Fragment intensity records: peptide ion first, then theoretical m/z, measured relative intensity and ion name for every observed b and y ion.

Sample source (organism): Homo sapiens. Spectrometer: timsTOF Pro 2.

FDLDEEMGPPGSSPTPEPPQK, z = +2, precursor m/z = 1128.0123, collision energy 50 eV
#1 372.224 42.2 "y3"
#2 469.277 89.6 "y4"
#3 491.214 100.0 "b4"
#4 620.256 72.7 "b5"
#5 695.372 55.2 "y6"
#6 749.299 97.4 "b6"
#7 880.339 45.5 "b7"
#8 893.473 51.3 "y8"
#9 937.361 45.5 "b8"
#10 980.505 40.9 "y9"
#11 1034.414 49.3 "b9"
#12 1131.466 12.3 "b10"
#13 1275.520 36.4 "b12"
#14 1318.664 47.4 "y13"
#15 1375.685 15.6 "y14"

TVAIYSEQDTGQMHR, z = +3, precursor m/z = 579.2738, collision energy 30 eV
#1 312.178 5.1 "y2"
#2 443.218 39.7 "y3"
#3 594.757 69.2 "y10²⁺"
#4 628.298 31.6 "y5"
#5 676.288 100.0 "y11²⁺"
#6 729.346 80.8 "y6"
#7 768.349 30.3 "y13²⁺"
#8 844.373 59.8 "y7"
#9 972.432 21.4 "y8"
#10 1101.474 17.5 "y9"
#11 1188.506 24.8 "y10"

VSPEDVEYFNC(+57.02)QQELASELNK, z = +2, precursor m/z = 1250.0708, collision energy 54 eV
#1 261.156 72.8 "y2"
#2 374.240 67.4 "y3"
#3 413.203 75.7 "b4"
#4 503.282 82.2 "y4"
#5 528.230 43.8 "b5"
#6 590.314 62.1 "y5"
#7 627.298 70.4 "b6"
#8 661.352 100.0 "y6"
#9 756.341 43.2 "b7"
#10 774.436 49.1 "y7"
#11 903.478 29.0 "y8"
#12 919.404 50.9 "b8"
#13 1066.473 44.4 "b9"
#14 1159.595 57.4 "y10"
#15 1180.516 44.4 "b10"
#16 1319.626 46.1 "y11"
#17 1433.669 72.2 "y12"

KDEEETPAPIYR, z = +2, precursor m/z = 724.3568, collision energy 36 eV
#1 502.214 56.2 "b4"
#2 548.319 50.0 "y4"
#3 619.356 76.0 "y5"
#4 716.409 100.0 "y6"
#5 732.305 58.2 "b6"
#6 817.457 37.7 "y7"
#7 829.357 53.4 "b7"
#8 946.499 45.2 "y8"
#9 1075.542 26.0 "y9"
#10 1204.584 41.8 "y10"
#11 1319.611 42.5 "y11"

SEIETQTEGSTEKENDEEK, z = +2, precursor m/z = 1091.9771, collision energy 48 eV
#1 405.198 69.5 "y3"
#2 520.225 63.6 "y4"
#3 634.268 100.0 "y5"
#4 688.315 83.9 "b6"
#5 789.362 57.6 "b7"
#6 918.405 82.2 "b8"
#7 1208.528 54.2 "y10"
#8 1265.549 97.5 "y11"
#9 1623.698 49.1 "y14"

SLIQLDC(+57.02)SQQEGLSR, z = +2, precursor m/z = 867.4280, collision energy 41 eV
#1 314.207 35.4 "b3"
#2 375.235 45.0 "y3"
#3 432.257 100.0 "y4"
#4 442.266 50.4 "b4"
#5 555.350 45.8 "b5"
#6 561.299 55.4 "y5"
#7 670.377 75.8 "b6"
#8 689.358 44.6 "y6"
#9 817.416 45.4 "y7"
#10 830.408 20.8 "b7"
#11 904.448 33.3 "y8"
#12 917.440 27.9 "b8"
#13 1064.479 33.7 "y9"
#14 1179.506 37.9 "y10"
#15 1292.590 45.0 "y11"

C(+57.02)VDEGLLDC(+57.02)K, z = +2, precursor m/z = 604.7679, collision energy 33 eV
#1 307.143 68.7 "y2"
#2 375.133 69.2 "b3"
#3 422.170 67.0 "y3"
#4 504.176 100.0 "b4"
#5 535.254 72.9 "y4"
#6 561.197 32.4 "b5"
#7 648.339 53.5 "y5"
#8 674.281 77.8 "b6"
#9 705.360 68.1 "y6"
#10 834.403 89.2 "y7"
#11 949.430 74.1 "y8"

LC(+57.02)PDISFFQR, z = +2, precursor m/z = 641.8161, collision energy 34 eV
#1 274.122 20.1 "b2"
#2 303.178 33.8 "y2"
#3 486.202 69.6 "b4"
#4 684.346 39.2 "y5"
#5 797.430 69.1 "y6"
#6 912.457 64.2 "y7"
#7 1009.510 100.0 "y8"

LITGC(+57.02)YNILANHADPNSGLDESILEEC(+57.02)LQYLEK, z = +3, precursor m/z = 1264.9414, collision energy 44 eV
#1 389.239 58.5 "y3"
#2 545.275 74.9 "b5"
#3 552.303 12.9 "y4"
#4 708.339 100.0 "b6"
#5 778.880 78.2 "b14²⁺"
#6 793.445 97.3 "y6"
#7 822.381 59.9 "b7"
#8 884.428 77.5 "b16²⁺"
#9 935.466 53.8 "b8"
#10 953.476 88.4 "y7"
#11 1082.519 61.2 "y8"
#12 1119.036 62.6 "y19²⁺"
#13 1211.561 41.5 "y9"
#14 1235.089 48.3 "b23²⁺"
#15 1291.631 78.9 "b24²⁺"
#16 1324.645 28.6 "y10"
#17 1356.153 52.4 "b25²⁺"

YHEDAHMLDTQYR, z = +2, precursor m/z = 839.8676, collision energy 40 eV
#1 567.289 100.0 "y4"
#2 884.336 70.9 "b7"
#3 1249.563 14.2 "y10"
#4 1378.606 41.8 "y11"
#5 1504.616 38.1 "b12"

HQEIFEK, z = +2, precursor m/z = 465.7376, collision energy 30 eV
#1 266.125 57.6 "b2"
#2 395.167 84.9 "b3"
#3 423.224 51.5 "y3"
#4 508.251 43.2 "b4"
#5 536.308 100.0 "y4"
#6 655.320 29.5 "b5"
#7 665.350 45.5 "y5"
#8 793.409 48.5 "y6"

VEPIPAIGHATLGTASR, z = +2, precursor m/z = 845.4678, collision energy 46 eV
#1 434.236 100.0 "y4"
#2 776.426 56.7 "y8"
#3 913.485 100.0 "y9"
#4 970.506 66.7 "y10"
#5 1083.591 38.9 "y11"